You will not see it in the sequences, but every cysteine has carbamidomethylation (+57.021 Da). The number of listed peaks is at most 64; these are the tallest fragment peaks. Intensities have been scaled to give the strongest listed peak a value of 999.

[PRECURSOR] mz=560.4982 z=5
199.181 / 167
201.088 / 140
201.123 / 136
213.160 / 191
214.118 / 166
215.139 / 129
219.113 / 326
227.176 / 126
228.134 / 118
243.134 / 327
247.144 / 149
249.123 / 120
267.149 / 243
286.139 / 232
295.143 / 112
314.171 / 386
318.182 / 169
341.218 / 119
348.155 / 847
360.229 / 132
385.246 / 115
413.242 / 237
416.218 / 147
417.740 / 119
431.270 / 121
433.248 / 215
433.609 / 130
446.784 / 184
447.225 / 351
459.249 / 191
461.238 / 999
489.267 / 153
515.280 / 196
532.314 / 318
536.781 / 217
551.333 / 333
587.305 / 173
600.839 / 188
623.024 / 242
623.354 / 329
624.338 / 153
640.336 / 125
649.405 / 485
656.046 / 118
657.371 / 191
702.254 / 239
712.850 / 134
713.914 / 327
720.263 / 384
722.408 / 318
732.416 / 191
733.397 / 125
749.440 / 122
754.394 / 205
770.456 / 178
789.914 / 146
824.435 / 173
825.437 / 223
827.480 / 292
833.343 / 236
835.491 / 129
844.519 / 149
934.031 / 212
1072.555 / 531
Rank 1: TGQCDSAIVGGVNLLLKPTSSLQFHR
Confidence: 90%
Modified residues: only the fixed ones | Chemical formula: C121H200N36O38S | Precursor error: +0.0 ppm | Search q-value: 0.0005 | Neutral mass: 2797.455 Da | Stretches of unproven order: T1-A7, G10-V12, L16-K17, P18-L22, F24-R26
Ion assignments: 459.249 y3; 587.305 y4; 1072.555 y9; 536.781 y9++; 657.371 y11++; 713.914 y12++; 770.456 y13++; 827.480 y14++; 934.031 y17++; 623.024 y17+++; 656.046 y18+++; 720.263 b7; 833.343 b8; 702.254 b7-H2O; 214.118 internal VGG; 286.139 internal PTS; 341.218 internal NLL; 416.218 internal SSLQ; 623.354 y17+++ isotope

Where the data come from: The sample analysed here came from Psylliodes chrysocephalus. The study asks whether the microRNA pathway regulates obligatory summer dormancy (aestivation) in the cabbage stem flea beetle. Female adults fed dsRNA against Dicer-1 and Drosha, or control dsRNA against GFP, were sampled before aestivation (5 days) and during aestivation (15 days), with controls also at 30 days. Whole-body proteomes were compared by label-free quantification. Recorded for this sample: material: whole body, adult females (pool of 4). Digested with trypsin. MS2 spectra: HCD, acquired on Q Exactive.